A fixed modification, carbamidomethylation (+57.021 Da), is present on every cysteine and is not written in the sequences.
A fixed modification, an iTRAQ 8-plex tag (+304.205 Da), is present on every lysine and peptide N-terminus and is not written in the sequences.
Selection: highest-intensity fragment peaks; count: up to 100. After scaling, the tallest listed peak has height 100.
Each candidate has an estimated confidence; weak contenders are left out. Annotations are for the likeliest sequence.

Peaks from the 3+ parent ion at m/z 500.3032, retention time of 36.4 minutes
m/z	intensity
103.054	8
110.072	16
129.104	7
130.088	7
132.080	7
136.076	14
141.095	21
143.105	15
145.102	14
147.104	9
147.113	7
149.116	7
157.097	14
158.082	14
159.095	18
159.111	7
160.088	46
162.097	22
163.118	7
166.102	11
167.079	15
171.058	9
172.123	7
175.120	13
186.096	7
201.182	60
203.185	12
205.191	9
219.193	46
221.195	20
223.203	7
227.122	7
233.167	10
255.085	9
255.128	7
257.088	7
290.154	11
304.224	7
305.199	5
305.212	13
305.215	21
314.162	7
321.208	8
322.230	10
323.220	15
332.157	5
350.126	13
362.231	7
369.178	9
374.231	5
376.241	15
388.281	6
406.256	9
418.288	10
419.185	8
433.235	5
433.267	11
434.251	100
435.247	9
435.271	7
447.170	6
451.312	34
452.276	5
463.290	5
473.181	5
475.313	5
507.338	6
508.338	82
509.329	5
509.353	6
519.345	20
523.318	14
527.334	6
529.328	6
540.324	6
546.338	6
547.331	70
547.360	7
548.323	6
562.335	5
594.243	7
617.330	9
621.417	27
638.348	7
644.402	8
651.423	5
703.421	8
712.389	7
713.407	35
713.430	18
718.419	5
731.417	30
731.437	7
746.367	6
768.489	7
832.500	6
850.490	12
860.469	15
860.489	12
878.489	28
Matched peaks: intact tag (305.212), int. PSF (332.157), y4-NH3²⁺ (376.241), a1 (406.256), b1 (434.251), y1 (451.312), y2 (508.338), a2 (519.345), b2-H2O (529.328), b2 (547.331), y3 (621.417), b3 (644.402), a4 (703.421), b4-H2O (713.407), b4 (731.417), y4 (768.489), a5 (850.490), b5-H2O (860.489), b5 (878.489)
Top candidate: ELPSFLGK (0.99)
Modified residues: only the fixed ones
Formula: C56[13C]14H115N15[15N]2O18
Theoretical neutral mass: 1497.9016 Da
Bond coverage: 7 of 7
Protein match: Protein S100-A4 (S100a4, P07091)
Residues: 41-48
Taxon: Mus musculus

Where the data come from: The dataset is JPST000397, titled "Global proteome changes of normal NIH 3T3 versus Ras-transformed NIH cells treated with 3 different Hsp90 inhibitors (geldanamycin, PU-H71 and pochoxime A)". This one is from Mus musculus. Proteins were digested with trypsin. Spectra were acquired on TripleTOF 5600.